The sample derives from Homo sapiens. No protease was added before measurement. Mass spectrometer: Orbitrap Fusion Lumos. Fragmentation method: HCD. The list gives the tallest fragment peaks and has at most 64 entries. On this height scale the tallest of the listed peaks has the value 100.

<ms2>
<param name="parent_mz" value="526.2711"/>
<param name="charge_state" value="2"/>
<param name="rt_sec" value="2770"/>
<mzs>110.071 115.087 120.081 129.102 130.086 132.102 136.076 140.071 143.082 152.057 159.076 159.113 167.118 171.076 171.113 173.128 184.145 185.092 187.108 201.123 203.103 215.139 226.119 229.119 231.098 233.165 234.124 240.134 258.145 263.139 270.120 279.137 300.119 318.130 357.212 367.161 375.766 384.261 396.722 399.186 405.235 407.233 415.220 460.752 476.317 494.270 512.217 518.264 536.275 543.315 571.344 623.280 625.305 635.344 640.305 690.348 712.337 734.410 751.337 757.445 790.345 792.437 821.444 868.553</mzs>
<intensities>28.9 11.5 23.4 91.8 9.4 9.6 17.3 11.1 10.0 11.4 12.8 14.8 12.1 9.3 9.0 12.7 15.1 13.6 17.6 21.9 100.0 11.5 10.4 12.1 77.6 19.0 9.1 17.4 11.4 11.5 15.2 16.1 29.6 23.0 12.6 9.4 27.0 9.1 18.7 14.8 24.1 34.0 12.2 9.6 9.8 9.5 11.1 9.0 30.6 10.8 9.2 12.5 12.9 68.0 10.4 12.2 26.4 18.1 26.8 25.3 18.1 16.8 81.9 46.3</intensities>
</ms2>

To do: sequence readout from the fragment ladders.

For precursor m/z 526.2711 and charge 2+: neutral mass 1050.528 Da.

y series, reading in from the C-terminus, initial value water plus a proton (19.018):
y1 132.102: +113.084 = L/I
y2 279.137: +147.035 = M(+15.99)
y3 407.233: +128.096 = K
y4 536.275: +129.042 = E
y5 635.344: +99.069 = V
y6 734.410: +99.066 = V
y7 821.444: +87.034 = S
Mass difference, last y ion to MH+: 230.09 = a mass that would fit E + T, or M + V

Starting from a proton (1.007), the b series reads from the N-terminus:
b2 231.098: +230.091 = a mass that would fit E + T, or M + V
b3 318.130: +87.032 = S

Result: [gap 230.091]SVVEKM(+15.99)L, incomplete where a mass is shown. Mass does not tell L from I, so L stands for either.

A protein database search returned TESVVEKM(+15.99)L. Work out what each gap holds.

230.091 = TE (calculated 230.090)
Total: 1050.527 Da calculated, 1050.528 Da from the precursor.

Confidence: very strong
Peak identities: 132.102 = y1, 203.103 = a2, 215.139 = y2-CH4SO, 231.098 = b2, 279.137 = y2, 300.119 = b3-H2O, 318.130 = b3, 357.212 = int(VEK), 399.186 = b4-H2O, 407.233 = y3, 415.220 = int(ESVV), 494.270 = prec-CH4SO²⁺, 518.264 = y4-H2O, 536.275 = y4, 571.344 = y5-CH4SO, 635.344 = y5, 734.410 = y6, 757.445 = y7-CH4SO, 821.444 = y7